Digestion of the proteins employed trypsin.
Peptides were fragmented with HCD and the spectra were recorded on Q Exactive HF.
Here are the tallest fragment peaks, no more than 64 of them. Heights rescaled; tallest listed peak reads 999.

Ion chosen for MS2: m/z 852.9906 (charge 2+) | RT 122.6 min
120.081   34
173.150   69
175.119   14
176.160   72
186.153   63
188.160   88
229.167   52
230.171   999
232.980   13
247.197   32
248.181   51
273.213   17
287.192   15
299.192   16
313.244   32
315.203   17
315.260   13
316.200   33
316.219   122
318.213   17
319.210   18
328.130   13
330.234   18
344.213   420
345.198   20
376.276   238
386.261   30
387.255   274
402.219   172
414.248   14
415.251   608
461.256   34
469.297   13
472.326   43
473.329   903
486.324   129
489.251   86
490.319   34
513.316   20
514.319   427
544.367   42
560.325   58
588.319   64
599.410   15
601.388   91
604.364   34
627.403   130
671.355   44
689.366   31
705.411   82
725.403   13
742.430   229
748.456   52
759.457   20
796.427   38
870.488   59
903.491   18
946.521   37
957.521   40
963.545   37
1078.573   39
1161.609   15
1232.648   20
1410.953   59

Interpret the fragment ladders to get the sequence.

The uncharged mass of the precursor at m/z 852.9906 (2+) is 1703.967 Da.

y ions, from the C-terminus, starting at water plus a proton (19.018):
y1 376.276: +357.258 = K(+229.16)
y2 473.329: +97.053 = P
y3 544.367: +71.038 = A
y4 601.388: +57.021 = G
y5 748.456: +147.068 = F
y7 963.545: +215.089 = tentatively N + T, or Q + S, order unknown
y8 1078.573: +115.028 = D
Whole peptide (MH+) minus the last y ion: 626.40 = residues left unassigned

b series, reading in from the N-terminus, initial value a proton (1.007):
b1 344.213: +343.206 = N with the terminal +229.16
b2 415.251: +71.038 = A
b3 514.319: +99.068 = V
b4 627.403: +113.084 = L/I
b5 742.430: +115.027 = D
b6 870.488: +128.058 = Q
b7 957.521: +87.033 = S
b9 1161.609: +204.088 = tentatively F + G, order unknown
b10 1232.648: +71.039 = A
End of the b ladder to MH+ - H2O: 454.32 = tentatively K(+229.16) + P, order unknown

Match: [TMT6plex]-NAVIDQSFGAPK[TMT6plex], calculated mass 1703.961 Da. These steps cannot tell L from I.

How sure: 99%
Peaks accounted for: F immonium (120.081), intact tag (230.171), a1 (316.219), b1 (344.213), y1 (376.276), a2 (387.255), b2 (415.251), y2 (473.329), a3 (486.324), b3 (514.319), y3 (544.367), a4 (599.410), y4 (601.388), b4 (627.403), b5-NH3 (725.403), b5 (742.430), y5 (748.456), b6 (870.488), y7-NH3 (946.521), b7 (957.521), y7 (963.545), y8 (1078.573), b9 (1161.609), b10 (1232.648)